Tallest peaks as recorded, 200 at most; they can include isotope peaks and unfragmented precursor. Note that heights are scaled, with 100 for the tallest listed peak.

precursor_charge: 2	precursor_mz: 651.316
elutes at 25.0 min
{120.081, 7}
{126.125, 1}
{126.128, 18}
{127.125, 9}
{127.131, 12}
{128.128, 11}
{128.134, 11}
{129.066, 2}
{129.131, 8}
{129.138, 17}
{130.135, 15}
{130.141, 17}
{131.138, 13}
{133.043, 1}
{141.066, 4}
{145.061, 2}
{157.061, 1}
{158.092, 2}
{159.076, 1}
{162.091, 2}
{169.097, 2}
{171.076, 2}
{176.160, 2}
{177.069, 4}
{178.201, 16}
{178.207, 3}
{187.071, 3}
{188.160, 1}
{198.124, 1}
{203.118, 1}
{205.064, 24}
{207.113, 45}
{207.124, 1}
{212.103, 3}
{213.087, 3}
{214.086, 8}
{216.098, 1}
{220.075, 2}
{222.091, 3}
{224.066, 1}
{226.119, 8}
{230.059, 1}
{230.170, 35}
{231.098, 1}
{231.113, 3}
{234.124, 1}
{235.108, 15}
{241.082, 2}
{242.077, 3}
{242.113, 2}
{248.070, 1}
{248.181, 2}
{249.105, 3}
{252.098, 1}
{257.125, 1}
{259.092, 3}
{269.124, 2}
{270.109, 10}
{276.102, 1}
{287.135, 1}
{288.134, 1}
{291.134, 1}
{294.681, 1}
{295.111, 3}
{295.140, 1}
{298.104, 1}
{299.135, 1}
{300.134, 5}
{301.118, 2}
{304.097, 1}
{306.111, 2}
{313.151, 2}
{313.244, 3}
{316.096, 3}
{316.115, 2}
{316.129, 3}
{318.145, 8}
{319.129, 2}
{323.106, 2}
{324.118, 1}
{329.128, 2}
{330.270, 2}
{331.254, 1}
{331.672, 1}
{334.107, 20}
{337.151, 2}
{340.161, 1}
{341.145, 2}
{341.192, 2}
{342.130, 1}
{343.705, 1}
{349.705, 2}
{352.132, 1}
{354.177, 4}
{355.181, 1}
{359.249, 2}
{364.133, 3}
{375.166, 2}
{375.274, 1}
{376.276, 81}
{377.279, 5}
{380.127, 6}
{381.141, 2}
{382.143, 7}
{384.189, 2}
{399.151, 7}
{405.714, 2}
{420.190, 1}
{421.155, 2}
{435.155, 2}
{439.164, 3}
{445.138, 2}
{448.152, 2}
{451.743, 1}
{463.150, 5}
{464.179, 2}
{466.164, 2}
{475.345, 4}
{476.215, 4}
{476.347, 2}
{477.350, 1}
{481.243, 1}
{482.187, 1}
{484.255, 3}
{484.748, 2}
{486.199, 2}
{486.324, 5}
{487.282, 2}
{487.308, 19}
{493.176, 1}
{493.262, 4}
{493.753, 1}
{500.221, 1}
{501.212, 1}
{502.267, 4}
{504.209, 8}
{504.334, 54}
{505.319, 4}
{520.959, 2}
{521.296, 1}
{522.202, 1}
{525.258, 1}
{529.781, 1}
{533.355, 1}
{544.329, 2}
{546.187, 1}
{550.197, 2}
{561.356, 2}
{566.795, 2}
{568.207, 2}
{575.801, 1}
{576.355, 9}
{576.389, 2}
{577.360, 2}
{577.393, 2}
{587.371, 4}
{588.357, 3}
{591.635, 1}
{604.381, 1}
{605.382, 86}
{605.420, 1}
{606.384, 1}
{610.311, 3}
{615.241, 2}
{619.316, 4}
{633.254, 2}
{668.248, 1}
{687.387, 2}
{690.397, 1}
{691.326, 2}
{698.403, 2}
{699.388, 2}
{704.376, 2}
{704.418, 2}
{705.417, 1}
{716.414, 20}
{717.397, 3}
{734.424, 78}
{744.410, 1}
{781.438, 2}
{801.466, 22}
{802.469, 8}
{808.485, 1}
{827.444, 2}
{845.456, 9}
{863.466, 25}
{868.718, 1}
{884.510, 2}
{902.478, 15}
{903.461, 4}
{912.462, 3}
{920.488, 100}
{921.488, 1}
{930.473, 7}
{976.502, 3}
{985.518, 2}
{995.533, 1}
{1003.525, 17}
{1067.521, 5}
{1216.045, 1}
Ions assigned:
- y1, 376.276
- y2, 504.334
- y3, 605.382
- y4, 734.424
- y5, 863.466
- y6, 920.488
- y7, 1067.521
- b2, 235.108
- b3, 382.143
- b4, 439.164
- b5, 568.207
- y1-NH3, 359.249
- y2-H2O, 486.324
- y2-NH3, 487.308
- y3-H2O, 587.371
- y3-NH3, 588.357
- y4-H2O, 716.414
- y4-NH3, 717.397
- y5-H2O, 845.456
- y6-H2O, 902.478
- y6-NH3, 903.461
- y6-H2O++, 451.743
- y7-CH4SO, 1003.525
- y7-H2O++, 525.258
- b3-CH4SO, 318.145
- b3-H2O, 364.133
- b4-CH4SO, 375.166
- b4-H2O, 421.155
- b5-CH4SO, 504.209
- b5-H2O, 550.197
- b6-CH4SO, 633.254
- a2, 207.113
- precursor-CH4SO++, 619.316
- GE-CO internal, 159.076
- M[Oxidation]G-CO internal, 177.069
- GE internal, 187.071
- M[Oxidation]G internal, 205.064
- ET-H2O internal, 213.087
- ET internal, 231.098
- EE-H2O internal, 241.082
- EE internal, 259.092
- FM[Oxidation] internal, 295.111
- GEE-H2O internal, 298.104
- M[Oxidation]GE-H2O internal, 316.096
- GEE internal, 316.115
- M[Oxidation]GE internal, 334.107
- FM[Oxidation]G internal, 352.132
- M[Oxidation]GEE internal, 463.150
- F immonium, 120.081
- tag ion, 230.170
- reporter, 126.125
- reporter, 126.128
- reporter, 127.125
- reporter, 127.131
- reporter, 128.128
- reporter, 128.134
- reporter, 129.131
- reporter, 129.138
- reporter, 130.135
- reporter, 130.141
- reporter, 131.138
- y1 13C, 377.279
- y3 13C, 606.384
- y6 13C, 921.488
Top hit: SFM[Oxidation]GEETQK[TMT6plex]
How sure: 99%
Other contenders: none close
Elemental formula: C52[13C]4H89N12[15N]O20S; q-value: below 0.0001; Residues the ladder does not order: S1-F2

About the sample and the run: The origin of the sample is Mus musculus. Sample details: run type: fraction series; material: liver; genotype: Hlcs floxed; time: 24 h fasted; tmt mix: eGFP-injected control and iCre-injected Hlcs liver knockout; fraction: 14. Proteolysis: trypsin. The instrument in this experiment was Orbitrap Fusion Lumos; ions were fragmented by HCD.